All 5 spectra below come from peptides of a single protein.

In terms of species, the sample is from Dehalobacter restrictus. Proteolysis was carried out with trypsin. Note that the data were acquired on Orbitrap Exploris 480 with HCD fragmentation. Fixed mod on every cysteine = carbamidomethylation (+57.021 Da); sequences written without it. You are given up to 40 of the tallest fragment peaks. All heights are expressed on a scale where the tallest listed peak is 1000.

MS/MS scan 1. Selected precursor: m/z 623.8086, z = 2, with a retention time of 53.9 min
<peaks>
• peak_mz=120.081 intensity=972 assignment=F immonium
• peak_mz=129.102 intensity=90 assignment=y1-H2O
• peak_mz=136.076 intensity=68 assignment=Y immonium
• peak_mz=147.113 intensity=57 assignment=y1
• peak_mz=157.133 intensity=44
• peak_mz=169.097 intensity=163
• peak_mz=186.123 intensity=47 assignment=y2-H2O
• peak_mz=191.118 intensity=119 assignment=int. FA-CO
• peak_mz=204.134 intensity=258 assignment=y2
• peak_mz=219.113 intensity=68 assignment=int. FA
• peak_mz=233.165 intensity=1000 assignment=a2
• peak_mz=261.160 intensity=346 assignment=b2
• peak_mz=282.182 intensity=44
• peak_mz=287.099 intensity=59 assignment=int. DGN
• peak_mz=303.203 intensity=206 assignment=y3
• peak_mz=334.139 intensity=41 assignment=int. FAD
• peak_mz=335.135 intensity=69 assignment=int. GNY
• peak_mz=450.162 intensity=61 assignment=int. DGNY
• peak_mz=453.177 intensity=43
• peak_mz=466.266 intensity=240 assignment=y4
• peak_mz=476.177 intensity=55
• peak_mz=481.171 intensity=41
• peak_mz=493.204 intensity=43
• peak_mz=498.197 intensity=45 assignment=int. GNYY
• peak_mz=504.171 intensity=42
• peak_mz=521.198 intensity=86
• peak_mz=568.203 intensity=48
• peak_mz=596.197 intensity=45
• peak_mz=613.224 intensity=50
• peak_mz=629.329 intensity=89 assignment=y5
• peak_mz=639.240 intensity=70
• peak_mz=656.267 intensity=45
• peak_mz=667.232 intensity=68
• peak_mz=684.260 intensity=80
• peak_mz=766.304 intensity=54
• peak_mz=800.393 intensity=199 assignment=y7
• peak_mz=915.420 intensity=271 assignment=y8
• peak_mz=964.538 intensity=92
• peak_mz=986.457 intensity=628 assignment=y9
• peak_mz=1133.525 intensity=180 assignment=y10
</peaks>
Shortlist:
1. IFADGNYYVGK, confident

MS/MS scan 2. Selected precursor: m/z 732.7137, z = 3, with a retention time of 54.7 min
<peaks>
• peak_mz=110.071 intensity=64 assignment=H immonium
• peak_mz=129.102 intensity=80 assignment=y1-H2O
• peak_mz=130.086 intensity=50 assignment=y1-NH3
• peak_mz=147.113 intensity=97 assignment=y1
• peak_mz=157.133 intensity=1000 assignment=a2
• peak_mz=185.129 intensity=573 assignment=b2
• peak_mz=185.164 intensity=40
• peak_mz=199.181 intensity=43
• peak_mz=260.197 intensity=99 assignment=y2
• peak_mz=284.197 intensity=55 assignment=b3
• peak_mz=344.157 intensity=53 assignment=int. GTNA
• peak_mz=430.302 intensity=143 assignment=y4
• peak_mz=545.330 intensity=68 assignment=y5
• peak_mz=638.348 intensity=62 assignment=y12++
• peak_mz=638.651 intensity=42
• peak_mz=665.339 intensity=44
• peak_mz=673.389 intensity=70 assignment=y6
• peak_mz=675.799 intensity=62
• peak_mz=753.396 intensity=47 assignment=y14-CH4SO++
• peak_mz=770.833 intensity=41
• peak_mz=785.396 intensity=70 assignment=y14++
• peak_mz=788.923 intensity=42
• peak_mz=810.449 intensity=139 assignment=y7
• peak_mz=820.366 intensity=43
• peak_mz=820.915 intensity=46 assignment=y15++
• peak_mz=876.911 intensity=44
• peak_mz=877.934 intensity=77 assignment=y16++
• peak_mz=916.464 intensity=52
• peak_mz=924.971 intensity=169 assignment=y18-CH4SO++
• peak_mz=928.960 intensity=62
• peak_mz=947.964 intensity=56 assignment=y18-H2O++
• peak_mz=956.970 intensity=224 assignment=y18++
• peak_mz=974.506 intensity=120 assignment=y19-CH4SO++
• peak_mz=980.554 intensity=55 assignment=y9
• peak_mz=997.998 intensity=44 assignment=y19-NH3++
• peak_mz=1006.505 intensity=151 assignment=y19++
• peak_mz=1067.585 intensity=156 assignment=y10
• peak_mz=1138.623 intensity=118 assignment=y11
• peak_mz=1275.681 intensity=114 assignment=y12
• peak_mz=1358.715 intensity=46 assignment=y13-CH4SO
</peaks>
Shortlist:
1. AIVGTNAFM[+15.9949]HASGIHQDGILK, confident

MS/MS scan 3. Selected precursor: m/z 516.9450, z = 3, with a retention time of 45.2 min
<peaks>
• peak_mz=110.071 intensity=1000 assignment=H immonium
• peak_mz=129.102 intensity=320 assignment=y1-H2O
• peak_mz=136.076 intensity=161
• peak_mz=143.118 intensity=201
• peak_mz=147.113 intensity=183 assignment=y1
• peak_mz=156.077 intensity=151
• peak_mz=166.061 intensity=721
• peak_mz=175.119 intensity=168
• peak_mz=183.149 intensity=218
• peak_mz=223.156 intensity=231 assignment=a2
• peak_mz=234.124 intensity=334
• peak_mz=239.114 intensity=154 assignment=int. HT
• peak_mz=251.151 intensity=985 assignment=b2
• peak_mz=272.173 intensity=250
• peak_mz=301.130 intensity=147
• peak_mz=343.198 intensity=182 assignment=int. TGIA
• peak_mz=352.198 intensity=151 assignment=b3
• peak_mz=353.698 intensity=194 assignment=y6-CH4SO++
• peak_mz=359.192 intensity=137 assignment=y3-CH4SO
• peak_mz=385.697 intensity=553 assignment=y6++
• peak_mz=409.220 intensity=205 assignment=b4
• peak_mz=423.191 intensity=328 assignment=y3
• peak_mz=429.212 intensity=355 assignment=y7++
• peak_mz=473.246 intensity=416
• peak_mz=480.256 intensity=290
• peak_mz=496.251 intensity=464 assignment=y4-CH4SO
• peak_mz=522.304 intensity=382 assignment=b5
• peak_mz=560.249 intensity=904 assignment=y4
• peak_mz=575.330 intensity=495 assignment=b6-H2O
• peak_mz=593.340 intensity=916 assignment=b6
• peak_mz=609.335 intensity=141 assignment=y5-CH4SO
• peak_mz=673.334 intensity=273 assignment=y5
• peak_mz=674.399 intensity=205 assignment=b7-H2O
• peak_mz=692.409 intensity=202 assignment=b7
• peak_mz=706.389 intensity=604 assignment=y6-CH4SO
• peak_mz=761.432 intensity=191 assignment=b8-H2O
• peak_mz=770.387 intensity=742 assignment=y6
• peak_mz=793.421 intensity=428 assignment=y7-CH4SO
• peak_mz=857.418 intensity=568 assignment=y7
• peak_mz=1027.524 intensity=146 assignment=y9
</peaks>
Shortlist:
1. IHTGIAVSPIHM[+15.9949]EK, confident

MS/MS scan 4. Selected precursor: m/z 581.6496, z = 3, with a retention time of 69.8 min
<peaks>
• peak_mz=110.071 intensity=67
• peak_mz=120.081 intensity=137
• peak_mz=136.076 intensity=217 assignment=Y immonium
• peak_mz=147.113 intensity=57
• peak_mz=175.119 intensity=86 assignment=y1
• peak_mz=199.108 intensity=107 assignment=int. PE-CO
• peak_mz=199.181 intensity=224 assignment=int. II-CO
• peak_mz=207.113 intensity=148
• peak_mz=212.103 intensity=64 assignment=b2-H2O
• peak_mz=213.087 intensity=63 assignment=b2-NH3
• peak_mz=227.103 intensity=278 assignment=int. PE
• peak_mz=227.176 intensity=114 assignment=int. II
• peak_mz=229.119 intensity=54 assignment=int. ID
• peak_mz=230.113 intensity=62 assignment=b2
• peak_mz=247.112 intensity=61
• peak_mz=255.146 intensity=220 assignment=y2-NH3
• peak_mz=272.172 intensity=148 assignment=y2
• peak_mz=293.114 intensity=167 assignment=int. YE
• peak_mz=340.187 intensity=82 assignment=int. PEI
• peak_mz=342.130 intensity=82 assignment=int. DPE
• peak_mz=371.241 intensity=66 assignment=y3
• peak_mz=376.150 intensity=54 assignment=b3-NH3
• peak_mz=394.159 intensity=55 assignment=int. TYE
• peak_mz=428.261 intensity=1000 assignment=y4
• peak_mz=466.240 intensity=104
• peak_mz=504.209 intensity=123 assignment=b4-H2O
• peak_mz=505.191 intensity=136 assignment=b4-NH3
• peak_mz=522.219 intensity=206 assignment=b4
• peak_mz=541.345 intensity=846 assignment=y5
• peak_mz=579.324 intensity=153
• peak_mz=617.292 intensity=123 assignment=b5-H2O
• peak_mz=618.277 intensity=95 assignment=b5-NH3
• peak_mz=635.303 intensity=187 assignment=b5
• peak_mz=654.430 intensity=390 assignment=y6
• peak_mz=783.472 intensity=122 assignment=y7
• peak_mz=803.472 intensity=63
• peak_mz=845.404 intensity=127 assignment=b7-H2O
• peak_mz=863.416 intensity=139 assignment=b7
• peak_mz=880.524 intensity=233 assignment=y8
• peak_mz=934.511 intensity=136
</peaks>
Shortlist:
1. QTYEIIDPEIIGVPR, confident

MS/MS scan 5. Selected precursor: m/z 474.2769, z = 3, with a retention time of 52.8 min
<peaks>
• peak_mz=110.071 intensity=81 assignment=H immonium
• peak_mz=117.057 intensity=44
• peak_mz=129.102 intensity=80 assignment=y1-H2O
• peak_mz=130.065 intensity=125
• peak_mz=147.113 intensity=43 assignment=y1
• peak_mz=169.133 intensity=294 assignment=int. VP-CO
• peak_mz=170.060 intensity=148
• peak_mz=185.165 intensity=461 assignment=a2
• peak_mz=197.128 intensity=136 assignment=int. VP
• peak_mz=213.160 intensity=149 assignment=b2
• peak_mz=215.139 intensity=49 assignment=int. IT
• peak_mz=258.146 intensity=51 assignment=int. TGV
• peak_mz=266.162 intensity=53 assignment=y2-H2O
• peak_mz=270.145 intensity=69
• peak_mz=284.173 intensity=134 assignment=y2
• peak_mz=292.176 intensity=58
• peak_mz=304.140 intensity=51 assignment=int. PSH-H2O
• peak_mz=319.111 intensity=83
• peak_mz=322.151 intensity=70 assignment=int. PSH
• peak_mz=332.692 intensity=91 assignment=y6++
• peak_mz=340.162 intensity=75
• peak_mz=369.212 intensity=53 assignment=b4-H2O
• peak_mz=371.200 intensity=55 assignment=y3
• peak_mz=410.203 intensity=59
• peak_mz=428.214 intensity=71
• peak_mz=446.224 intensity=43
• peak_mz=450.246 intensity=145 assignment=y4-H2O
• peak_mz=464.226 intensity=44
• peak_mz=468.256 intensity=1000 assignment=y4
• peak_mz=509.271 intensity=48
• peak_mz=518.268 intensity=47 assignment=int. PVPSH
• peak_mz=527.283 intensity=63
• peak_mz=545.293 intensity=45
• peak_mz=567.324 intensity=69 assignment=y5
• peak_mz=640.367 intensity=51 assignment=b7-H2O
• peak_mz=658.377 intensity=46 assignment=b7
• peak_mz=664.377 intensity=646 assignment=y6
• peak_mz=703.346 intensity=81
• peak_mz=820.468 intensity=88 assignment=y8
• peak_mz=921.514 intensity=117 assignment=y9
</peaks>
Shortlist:
1. LVSSITGVPVPSHK, confident

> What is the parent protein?
2-isopropylmalate synthase (leuA, A0A857DJ76).

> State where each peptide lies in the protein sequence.
IHTGIAVSPIHMEK (95-108), LVSSITGVPVPSHK (271-284), AIVGTNAFMHASGIHQDGILK (285-305), QTYEIIDPEIIGVPR (308-322), IFADGNYYVGK (465-475).

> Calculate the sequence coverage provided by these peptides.
Of 497 residues, they cover 75 (15%).